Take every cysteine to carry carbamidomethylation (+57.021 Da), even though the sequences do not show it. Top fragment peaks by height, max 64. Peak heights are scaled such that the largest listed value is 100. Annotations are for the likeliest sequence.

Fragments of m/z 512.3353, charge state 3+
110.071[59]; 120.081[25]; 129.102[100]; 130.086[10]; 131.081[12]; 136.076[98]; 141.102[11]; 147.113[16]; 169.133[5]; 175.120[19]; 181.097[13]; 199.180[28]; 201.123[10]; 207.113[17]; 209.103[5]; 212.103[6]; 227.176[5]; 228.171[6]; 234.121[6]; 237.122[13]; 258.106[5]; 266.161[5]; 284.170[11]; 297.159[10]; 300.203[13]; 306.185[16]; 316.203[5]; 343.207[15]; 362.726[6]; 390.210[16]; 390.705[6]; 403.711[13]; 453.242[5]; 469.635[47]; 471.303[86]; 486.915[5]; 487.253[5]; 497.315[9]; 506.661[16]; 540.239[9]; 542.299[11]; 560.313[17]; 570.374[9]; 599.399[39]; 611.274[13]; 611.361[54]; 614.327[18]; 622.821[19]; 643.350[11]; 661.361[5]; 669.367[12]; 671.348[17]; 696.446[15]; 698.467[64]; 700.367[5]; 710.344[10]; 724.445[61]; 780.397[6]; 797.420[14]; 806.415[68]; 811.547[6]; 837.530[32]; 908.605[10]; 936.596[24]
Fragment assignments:
ion	m/z
y1-H2O	129.102
y1-NH3	130.086
y1	147.113
y5++	300.203
b5++	306.185
b6++	362.726
y4	471.303
b4	497.315
precursor-NH3+++	506.661
y5	599.399
b5	611.361
a6	696.446
y6	698.467
b6	724.445
y7	811.547
b7	837.530
a8	908.605
b8	936.596
Rank 1: RLQVNILVKPARK (very strong, 99%)
Modified residues: none
Matched intensity: 44%
Backbone bonds with an ion: 7 of 12
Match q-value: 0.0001
Protein match: Platelet glycoprotein 4 (Cd36, Q08857)
Observed mass: 1533.984 Da
Order not fixed by the main ion series: R1-V4, P10-R12

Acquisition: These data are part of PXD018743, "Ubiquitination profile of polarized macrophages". Source organism: Mus musculus. Sample conditions: material: macrophages; treatment: interleukin-4; extract: K-ε-GG ubiquitin remnant peptide enrichment. The digesting enzyme was trypsin. Run on Q Exactive, fragmented with HCD.